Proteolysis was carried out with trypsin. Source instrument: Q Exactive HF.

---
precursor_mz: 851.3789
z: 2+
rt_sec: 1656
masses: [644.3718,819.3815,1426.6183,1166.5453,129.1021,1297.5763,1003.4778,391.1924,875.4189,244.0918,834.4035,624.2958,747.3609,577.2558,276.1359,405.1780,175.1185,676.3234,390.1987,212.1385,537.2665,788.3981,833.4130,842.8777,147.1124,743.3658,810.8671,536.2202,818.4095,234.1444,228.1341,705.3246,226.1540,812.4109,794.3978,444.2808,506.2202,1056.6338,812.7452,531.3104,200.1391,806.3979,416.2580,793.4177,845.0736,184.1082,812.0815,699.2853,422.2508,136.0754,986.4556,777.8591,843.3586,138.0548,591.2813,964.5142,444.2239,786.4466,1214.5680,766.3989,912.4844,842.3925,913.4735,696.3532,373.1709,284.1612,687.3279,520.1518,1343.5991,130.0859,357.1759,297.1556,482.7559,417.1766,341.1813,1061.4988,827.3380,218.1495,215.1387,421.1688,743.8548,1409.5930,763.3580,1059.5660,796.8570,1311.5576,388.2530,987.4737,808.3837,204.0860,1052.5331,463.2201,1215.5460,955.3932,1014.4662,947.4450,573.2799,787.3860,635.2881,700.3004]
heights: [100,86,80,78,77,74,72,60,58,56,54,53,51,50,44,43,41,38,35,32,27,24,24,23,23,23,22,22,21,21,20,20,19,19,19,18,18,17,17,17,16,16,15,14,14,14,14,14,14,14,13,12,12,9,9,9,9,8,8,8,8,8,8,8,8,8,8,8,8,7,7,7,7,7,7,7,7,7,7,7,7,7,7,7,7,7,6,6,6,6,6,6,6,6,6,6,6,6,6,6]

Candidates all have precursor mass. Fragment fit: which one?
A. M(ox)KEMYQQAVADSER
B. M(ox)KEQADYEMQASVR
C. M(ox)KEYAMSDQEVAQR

A = M(ox)KEMYQQAVADSER. Number of matched b and y ions: 19 for A, 6 for B and 7 for C.

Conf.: 99%
What each peak is: imm Y at 136.0754, y1 at 175.1185, b2-CH4SO at 212.1385, b2 at 276.1359, b3-CH4SO at 341.1813, int AVAD at 357.1759, int VADS at 373.1709, y3 at 391.1924, b3 at 405.1780, y4 at 506.2202, b4 at 536.2202, y5 at 577.2558, b5-CH4SO at 635.2881, y6 at 676.3234, b5 at 699.2853, y7 at 747.3609, y13 2+ at 777.8591, parent-CH4SO 2+ at 819.3815, b6 at 827.3380, parent-NH3 2+ at 842.8777, y8 at 875.4189, b7 at 955.3932, y9-NH3 at 986.4556, y9 at 1003.4778, b9-CH4SO at 1061.4988, y10 at 1166.5453, y11 at 1297.5763, b11 at 1311.5576, y12-NH3 at 1409.5930, y12 at 1426.6183